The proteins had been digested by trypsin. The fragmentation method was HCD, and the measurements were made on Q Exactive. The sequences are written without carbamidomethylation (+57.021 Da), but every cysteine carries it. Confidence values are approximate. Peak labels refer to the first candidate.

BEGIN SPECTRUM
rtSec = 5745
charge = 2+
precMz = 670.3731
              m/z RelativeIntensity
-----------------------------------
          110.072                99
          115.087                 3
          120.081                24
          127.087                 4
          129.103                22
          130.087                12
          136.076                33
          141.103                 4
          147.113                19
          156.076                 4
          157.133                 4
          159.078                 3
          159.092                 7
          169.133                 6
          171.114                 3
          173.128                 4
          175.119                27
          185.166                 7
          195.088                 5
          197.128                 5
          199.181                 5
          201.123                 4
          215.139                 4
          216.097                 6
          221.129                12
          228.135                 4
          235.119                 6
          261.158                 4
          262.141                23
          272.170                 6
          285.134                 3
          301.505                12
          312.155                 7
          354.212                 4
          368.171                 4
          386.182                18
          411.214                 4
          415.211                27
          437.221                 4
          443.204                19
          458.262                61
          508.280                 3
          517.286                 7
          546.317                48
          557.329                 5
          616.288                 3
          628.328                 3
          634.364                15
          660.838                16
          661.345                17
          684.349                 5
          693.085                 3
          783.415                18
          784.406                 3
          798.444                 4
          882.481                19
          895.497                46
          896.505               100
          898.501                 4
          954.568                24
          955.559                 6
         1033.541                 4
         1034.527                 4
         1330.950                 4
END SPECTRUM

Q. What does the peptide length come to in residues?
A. 13 residues in total.

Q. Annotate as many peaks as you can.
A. 147.113 (y1); 262.141 (y2); 458.262 (y4); 557.329 (y5); 954.568 (y10); 546.317 (y11^2); 386.182 (b3); 443.204 (b4); 684.349 (b7); 783.415 (b8); 882.481 (b9); 129.103 (y1-H2O); 130.087 (y1-NH3); 368.171 (b3-H2O); 221.129 (a2); 415.211 (a4); 169.133 (internal-VP-CO); 171.114 (internal-GL); 195.088 (internal-HG); 197.128 (internal-VP); 285.134 (internal-FH); 312.155 (internal-PVD); 110.072 (imm. H); 120.081 (imm. F)

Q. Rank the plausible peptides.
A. TFHGAGLVVPVDK (prob. 0.95)

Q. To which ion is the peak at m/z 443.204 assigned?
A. At m/z 443.204 the ion is b4, which denotes the first 4 residues (TFHG), charge 1+.

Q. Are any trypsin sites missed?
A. Missed sites: 0.

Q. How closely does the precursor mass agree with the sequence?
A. theoretical_mz=670.3721; error=+1.5 ppm.

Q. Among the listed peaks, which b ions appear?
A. b3, b4, b7, b8 and b9.